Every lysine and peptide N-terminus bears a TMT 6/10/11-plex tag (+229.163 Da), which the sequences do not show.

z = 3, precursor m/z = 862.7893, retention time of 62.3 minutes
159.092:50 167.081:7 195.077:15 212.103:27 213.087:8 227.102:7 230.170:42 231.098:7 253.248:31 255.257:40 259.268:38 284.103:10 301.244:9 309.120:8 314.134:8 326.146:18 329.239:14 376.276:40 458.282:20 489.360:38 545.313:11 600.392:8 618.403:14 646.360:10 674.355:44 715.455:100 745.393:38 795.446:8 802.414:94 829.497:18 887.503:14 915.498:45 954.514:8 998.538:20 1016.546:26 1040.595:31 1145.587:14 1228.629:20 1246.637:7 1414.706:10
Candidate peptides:
#1 VESEAGLTETWNPNNPELK | very high
Modified residues: only the fixed ones
Molecular formula: C108[13C]8H182N26[15N]2O38
Precursor error: +3.2 ppm
Matched intensity: 82%
Bonds covered: 16 of 18
Neutral mass: 2585.346 Da
Residues whose order the peaks leave open: W11-N12, P13-N14
Marked peaks: imm(W) = 159.092, internal NP = 212.103, internal TE-18 = 213.087, internal PE = 227.102, cleaved tag = 230.170, internal TE = 231.098, a1 = 301.244, internal NPN = 326.146, b1 = 329.239, y1 = 376.276, b2 = 458.282, y2 = 489.360, b3 = 545.313, y3-18 = 600.392, y3 = 618.403, a4 = 646.360, b4 = 674.355, y4 = 715.455, b5 = 745.393, b6 = 802.414, y5 = 829.497, a7 = 887.503, b7 = 915.498, b8-18 = 998.538, b8 = 1016.546, y7 = 1040.595, b9 = 1145.587, b10-18 = 1228.629, b10 = 1246.637, b11-18 = 1414.706

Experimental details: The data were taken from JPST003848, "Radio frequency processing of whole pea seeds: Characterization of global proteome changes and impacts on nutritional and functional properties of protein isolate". The sample originates from Lathyrus oleraceus subsp. oleraceus. Sample details: material: seed protein isolate. Protease for the digest: trypsin. Source instrument: Q Exactive.